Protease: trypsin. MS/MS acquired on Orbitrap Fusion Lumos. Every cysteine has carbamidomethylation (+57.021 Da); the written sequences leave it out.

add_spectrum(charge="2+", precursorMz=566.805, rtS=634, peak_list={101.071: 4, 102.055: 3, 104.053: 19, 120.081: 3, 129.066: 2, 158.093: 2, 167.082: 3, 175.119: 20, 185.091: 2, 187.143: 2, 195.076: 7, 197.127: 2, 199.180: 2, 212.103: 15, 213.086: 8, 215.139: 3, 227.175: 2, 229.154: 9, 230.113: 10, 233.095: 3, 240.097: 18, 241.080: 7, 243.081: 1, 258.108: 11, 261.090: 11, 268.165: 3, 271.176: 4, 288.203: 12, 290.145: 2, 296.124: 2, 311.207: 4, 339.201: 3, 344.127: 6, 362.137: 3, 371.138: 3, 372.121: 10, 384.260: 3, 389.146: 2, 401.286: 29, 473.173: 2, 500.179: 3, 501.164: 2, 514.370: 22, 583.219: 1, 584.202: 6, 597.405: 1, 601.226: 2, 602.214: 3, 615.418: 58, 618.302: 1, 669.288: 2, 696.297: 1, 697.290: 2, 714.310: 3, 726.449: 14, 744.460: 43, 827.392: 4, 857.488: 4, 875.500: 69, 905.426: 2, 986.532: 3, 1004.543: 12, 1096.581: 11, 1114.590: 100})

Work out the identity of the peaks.
175.119 (y1 +R) | 288.203 (y2 +L) | 401.286 (y3 +L) | 514.370 (y4 +I) | 615.418 (y5 +T) | 744.460 (y6 +E) | 875.500 (y7 +M) | 1004.543 (y8 +E) | 258.108 (b2 +QE) | 389.146 (b3 +M) | 158.093 (y1-NH3) | 271.176 (y2-NH3) | 384.260 (y3-NH3) | 597.405 (y5-H2O) | 726.449 (y6-H2O) | 857.488 (y7-H2O) | 986.532 (y8-H2O) | 240.097 (b2-H2O) | 241.080 (b2-NH3) | 371.138 (b3-H2O) | 372.121 (b3-NH3) | 500.179 (b4-H2O) | 501.164 (b4-NH3) | 601.226 (b5-H2O) | 602.214 (b5-NH3) | 714.310 (b6-H2O) | 827.392 (b7-H2O) | 101.071 (a1) | 230.113 (a2) | 187.143 (internal TI-CO) | 197.127 (internal TI-H2O) | 199.180 (internal IL-CO) | 215.139 (internal TI) | 227.175 (internal IL) | 233.095 (internal EM-CO) | 243.081 (internal EM-H2O) | 261.090 (internal EM) | 344.127 (internal MET-H2O) | 362.137 (internal MET) | 102.055 (imm E) | 104.053 (imm M)

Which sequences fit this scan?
{"QEMETILLR": "near certain"}

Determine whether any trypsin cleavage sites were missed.
None present.

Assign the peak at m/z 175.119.
Peak at m/z 175.119, assigned y1: the last residue (R), charge 1+.